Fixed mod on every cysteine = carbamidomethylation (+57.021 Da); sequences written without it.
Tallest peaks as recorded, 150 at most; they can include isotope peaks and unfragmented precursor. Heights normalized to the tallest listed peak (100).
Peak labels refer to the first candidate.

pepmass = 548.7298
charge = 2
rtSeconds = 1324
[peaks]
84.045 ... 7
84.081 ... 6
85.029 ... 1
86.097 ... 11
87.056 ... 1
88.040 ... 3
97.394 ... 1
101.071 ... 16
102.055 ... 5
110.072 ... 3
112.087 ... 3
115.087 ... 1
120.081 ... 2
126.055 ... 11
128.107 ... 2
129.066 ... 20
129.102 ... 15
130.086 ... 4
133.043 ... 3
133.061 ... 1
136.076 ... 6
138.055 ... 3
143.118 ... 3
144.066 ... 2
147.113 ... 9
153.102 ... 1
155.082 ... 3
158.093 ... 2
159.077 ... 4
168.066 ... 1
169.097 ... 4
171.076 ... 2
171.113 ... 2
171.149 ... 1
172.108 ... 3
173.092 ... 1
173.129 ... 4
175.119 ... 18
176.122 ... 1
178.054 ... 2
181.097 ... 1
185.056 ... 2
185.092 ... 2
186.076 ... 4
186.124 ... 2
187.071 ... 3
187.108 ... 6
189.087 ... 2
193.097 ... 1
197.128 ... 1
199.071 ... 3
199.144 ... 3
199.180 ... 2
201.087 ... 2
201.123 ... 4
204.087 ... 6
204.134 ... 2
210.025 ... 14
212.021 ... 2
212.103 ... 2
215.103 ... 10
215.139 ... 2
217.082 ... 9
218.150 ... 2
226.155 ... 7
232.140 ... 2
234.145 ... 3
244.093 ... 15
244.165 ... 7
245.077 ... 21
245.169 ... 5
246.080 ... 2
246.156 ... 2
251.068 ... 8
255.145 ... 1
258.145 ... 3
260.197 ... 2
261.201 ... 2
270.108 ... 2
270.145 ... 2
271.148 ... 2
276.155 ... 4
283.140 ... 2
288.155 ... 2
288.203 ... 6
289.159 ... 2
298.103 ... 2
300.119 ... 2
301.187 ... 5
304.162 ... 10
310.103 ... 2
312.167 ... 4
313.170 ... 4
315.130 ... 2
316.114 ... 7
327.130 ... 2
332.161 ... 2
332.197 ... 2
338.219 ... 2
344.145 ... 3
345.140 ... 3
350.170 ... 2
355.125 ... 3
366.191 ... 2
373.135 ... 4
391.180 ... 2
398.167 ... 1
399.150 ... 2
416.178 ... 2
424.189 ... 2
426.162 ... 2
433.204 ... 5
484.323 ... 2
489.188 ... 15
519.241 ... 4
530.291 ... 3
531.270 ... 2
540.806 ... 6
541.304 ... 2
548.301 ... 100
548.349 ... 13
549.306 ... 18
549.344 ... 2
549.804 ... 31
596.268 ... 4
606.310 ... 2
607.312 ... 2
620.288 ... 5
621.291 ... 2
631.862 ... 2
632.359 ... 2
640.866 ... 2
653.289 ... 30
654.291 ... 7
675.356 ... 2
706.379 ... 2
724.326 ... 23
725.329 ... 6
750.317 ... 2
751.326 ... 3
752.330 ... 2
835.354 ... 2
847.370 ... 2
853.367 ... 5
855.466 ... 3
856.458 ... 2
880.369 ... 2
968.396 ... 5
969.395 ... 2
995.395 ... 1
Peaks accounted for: 653.29 -> y5, 724.33 -> y6, 129.07 -> b2, 175.12 -> y1, 101.07 -> a2, 244.09 -> b3, 304.16 -> y2, 84.05 -> imm(E-H2O), 654.29 -> y5 iso1, 316.11 -> internal ADE, 725.33 -> y6 iso1, 136.08 -> imm(Y), 102.06 -> imm(E), 853.37 -> y7, 968.40 -> y8, 433.20 -> y3, 596.27 -> y4, 373.14 -> b4, 112.09 -> imm(R-NH3), 88.04 -> imm(D), 355.13 -> b4-H2O, 345.14 -> a4, 835.35 -> y7-H2O, 158.09 -> y1-NH3, 298.10 -> internal ADE-H2O, 969.40 -> y8 iso1, 426.16 -> b5-H2O, 416.18 -> y3-NH3, 176.12 -> y1 iso1
Candidate sequences:
1. GADEAGYEER, probability 99%
Mods: none; Elemental formula: C44H65N13O20; Backbone bonds with an ion: 8 of 9; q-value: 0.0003; Protein's organism: Porites lobata; Residues the ladder does not order: G1-A2

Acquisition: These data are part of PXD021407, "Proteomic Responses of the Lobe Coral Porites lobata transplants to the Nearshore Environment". The sample material stems from Porites lobata. Sample conditions: material: coral fragment; extract: host S9 post-mitochondrial protein fraction, tryptic digest. The sample was digested using trypsin. Recorded with HCD fragmentation (instrument: Q Exactive).